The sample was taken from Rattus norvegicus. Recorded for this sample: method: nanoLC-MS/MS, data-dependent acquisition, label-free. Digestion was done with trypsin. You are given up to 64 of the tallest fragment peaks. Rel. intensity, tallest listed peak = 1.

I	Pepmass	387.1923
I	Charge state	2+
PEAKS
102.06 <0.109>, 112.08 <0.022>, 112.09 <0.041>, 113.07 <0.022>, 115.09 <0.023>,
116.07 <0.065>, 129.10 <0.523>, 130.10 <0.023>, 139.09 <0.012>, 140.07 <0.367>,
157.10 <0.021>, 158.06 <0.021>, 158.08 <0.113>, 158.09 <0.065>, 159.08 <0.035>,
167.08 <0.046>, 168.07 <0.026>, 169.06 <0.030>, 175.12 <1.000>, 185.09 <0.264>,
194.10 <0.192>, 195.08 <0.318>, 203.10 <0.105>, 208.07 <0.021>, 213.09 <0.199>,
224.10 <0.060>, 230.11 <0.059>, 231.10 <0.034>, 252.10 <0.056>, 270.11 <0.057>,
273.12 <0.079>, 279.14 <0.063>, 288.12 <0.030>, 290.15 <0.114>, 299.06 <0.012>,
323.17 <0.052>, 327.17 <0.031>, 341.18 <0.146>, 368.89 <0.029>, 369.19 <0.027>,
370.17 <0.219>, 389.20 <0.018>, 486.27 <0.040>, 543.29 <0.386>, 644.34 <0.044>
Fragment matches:
175.12,y1
129.10,internal GV-28
543.29,y5
370.17,y3-17
213.09,b2-18
290.15,y2
102.06,a1
203.10,a2
273.12,y2-17
158.09,y1-17
270.11,b3-18
644.34,y6
112.09,R-17 immonium
486.27,y4
159.08,internal TG
231.10,b2
288.12,b3
369.19,y3-18
157.10,internal GV
Peptide matches: {"ETGVPDR": "99%"}
PTMs: none
Precursor mass error: -1.9 ppm
Intensity explained: 60%
Cleavages seen: 5 of 6
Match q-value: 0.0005
Protein's organism: Rattus norvegicus
Stretches of unproven order: V4-P5